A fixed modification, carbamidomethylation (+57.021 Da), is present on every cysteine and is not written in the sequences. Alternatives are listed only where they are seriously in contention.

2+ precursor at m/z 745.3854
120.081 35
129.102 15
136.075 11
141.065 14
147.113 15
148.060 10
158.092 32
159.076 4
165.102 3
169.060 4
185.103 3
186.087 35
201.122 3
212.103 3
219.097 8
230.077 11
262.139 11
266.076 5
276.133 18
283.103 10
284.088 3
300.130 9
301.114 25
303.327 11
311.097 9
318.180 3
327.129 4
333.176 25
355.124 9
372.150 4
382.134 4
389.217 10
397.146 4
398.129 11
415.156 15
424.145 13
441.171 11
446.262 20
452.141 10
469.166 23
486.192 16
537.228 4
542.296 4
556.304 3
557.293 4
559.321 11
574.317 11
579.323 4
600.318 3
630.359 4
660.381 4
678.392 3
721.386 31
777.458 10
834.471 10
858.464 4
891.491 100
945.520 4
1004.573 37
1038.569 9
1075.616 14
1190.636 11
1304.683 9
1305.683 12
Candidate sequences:
- NANDAIGLFQIADK (secure, 99%)
PTMs: none | Chemical formula: C65H104N18O22 | Theoretical neutral mass: 1488.7573 Da | Intensity explained: 74% | Source protein: Flagellin (NAMH_1611, B9L6L0) | Protein positions: 67-80 | Neutral mass: 1488.756 Da
Fragment annotation:
  120.081 imm F
  129.102 y1-H2O
  147.113 y1
  158.092 a2
  169.060 b2-NH3
  186.087 b2
  230.077 internal ND
  262.139 y2
  276.133 internal FQ
  283.103 b3-NH3
  300.130 b3
  301.114 internal AND
  318.180 internal GLF
  333.176 y3
  372.150 internal ANDA
  389.217 internal LFQ
  397.146 b4-H2O
  398.129 b4-NH3
  415.156 b4
  446.262 y4
  469.166 b5-NH3
  486.192 b5
  556.304 y5-H2O
  557.293 y5-NH3
  574.317 y5
  721.386 y6
  834.471 y7
  891.491 y8
  1004.573 y9
  1075.616 y10
  1190.636 y11
  1304.683 y12
  1305.683 y12 isotope

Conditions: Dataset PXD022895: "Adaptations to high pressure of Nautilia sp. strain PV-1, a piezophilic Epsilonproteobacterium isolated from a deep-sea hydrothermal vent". Sample: Nautilia sp. PV-1. Sample conditions: strain: PV-1; material: cells; genome: NZ_CP026530. Digestion protease: trypsin. For these measurements the instrument was Q Exactive HF.